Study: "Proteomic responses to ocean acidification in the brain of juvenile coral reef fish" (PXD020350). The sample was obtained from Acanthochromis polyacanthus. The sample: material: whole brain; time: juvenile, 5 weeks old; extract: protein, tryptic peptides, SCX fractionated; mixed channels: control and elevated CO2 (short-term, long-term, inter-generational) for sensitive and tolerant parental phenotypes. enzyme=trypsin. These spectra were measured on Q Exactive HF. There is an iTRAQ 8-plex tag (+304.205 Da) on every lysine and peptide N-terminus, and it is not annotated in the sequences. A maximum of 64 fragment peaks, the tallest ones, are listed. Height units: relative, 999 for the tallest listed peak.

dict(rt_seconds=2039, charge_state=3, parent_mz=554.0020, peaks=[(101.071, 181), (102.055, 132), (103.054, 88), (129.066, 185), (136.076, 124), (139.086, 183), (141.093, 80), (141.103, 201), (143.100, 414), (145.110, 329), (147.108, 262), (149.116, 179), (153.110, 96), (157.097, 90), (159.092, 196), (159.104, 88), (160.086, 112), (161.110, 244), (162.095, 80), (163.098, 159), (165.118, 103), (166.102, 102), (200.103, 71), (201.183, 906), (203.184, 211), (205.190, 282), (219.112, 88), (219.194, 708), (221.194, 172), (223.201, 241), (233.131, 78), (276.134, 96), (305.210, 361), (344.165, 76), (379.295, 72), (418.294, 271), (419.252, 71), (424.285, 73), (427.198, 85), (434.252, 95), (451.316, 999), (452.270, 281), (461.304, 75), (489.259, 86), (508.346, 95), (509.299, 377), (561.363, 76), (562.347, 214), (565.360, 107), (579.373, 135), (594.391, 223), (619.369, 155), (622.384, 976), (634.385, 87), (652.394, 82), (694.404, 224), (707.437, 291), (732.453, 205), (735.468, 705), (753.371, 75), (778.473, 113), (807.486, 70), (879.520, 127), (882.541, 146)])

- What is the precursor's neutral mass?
  1658.984 Da; that is (m/z − 1.00728) times 3.

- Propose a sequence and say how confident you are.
  FGLIFAGAQK
How sure: probable
Competing matches: none found

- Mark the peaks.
  - 451.316: y1
- 579.373: y2
- 707.437: y4
- 778.473: y5
- 509.299: b2
- 622.384: b3
- 735.468: b4
- 882.541: b5
- 561.363: y2-18
- 562.347: y2-17
- 424.285: a1
- 594.391: a3
- 200.103: AGA internal
- 276.134: FAG internal
- 101.071: immonium Q
- 305.210: intact tag